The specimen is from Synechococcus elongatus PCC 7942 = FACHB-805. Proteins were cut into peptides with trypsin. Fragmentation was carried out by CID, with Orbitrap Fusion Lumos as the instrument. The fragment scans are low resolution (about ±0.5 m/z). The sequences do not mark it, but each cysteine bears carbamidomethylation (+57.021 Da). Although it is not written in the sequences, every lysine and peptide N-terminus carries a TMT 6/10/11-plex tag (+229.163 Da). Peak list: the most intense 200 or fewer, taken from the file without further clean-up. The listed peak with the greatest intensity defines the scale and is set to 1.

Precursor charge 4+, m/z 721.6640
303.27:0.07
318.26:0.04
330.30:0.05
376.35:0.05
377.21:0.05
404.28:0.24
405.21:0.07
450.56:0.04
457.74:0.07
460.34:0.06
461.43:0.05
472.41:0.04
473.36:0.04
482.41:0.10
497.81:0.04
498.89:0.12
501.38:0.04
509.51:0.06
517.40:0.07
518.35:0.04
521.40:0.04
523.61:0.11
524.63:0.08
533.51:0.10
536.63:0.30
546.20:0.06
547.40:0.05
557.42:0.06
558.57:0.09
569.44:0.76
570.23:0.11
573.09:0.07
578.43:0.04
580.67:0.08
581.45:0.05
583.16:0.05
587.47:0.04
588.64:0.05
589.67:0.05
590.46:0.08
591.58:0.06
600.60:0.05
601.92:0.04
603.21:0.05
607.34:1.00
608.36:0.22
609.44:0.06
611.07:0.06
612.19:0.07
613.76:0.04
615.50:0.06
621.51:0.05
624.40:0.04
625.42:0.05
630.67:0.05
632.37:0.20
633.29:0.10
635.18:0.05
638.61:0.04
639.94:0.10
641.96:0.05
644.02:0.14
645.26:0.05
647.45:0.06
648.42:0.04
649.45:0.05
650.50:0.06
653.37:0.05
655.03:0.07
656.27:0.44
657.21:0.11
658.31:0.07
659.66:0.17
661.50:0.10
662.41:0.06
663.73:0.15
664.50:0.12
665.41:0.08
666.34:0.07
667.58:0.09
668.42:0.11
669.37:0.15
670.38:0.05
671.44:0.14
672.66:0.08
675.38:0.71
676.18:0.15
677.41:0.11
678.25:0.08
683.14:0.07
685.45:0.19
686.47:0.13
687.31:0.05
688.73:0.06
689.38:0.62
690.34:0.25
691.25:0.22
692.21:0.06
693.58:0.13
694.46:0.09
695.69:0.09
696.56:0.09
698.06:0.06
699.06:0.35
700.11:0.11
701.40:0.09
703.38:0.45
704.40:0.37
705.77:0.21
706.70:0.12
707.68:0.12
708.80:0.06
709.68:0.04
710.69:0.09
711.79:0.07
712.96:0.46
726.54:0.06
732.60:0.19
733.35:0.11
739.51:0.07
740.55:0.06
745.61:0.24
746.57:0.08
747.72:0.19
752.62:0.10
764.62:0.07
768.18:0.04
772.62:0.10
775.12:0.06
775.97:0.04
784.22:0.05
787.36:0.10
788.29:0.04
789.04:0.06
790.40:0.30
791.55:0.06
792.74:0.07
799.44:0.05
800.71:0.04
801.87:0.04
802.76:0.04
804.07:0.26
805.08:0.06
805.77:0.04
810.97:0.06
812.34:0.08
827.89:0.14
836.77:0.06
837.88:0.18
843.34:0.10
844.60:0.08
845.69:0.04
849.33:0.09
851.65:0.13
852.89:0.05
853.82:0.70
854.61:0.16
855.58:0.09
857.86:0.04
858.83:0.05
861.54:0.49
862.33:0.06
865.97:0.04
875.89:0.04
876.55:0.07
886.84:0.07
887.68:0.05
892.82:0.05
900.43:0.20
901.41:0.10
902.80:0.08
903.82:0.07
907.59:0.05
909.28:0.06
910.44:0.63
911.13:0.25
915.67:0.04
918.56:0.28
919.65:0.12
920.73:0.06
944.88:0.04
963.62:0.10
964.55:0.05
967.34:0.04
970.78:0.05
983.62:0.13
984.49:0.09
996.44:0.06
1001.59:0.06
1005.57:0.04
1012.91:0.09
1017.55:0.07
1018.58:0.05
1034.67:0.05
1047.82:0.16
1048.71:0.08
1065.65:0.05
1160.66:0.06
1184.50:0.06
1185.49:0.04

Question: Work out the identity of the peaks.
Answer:
303.27	y2
404.28	y3
517.40	y4
632.37	y5
689.38	y6
790.40	y7
861.54	y8
918.56	y9
1065.65	y10
752.62	y14^2+
473.36	b2
747.72	b9^2+
804.07	b10^2+
853.82	b11^2+
910.44	b12^2+
983.62	b13^2+
1047.82	b15^2+
330.30	a1
405.21	y3 isotope
633.29	y5 isotope
690.34	y6 isotope
791.55	y7 isotope
919.65	y9 isotope

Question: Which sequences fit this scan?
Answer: QDKVPEPQILVIFGATGDLTQR (confidence 99%)